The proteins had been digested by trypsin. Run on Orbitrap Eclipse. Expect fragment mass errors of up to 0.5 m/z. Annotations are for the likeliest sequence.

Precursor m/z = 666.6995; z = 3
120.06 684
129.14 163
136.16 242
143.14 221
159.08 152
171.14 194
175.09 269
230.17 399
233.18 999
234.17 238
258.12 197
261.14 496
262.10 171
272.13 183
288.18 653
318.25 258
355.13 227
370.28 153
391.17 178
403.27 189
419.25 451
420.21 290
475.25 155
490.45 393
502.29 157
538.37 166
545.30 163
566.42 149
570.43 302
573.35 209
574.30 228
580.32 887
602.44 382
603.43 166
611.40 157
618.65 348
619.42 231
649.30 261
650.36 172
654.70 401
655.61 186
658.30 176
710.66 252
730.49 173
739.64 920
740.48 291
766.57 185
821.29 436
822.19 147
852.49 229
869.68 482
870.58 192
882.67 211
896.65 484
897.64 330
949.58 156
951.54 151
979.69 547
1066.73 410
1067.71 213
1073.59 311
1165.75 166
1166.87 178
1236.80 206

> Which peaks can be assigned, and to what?
175.09 y_1 +R, 288.18 y_2 +L, 403.27 y_3 +D, 602.44 y_5 +AQ, 370.28 y_6^2 +H, 852.49 y_7 +L, 951.54 y_8 +V, 1066.73 y_9 +D, 1165.75 y_10 +V, 1236.80 y_11 +A, 618.65 y_11^2, 654.70 y_12^2 +A, 821.29 y_15^2 +YGL, 869.68 y_16^2 +P, 580.32 y_16^3, 261.14 b_2 +FL, 233.18 a_2, 739.64 y_14^2 or y_6, 120.06 imm F, 136.16 imm Y, 603.43 y_5 13C, 1067.71 y_9 13C

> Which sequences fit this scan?
FLPYGLAAVDVLHAQDLR (confidence 0.99)

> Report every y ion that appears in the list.
y1, y2, y3, y5, y6, y7, y8, y9, y10, y11, y12, y15 and y16.

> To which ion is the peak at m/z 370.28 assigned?
m/z 370.28, ion y_6^2, the last 6 residues (HAQDLR), charge 2+.

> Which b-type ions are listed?
b2.

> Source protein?
Der1-like family protein (TGME49_237460, S8G4L3), residues 647 to 664.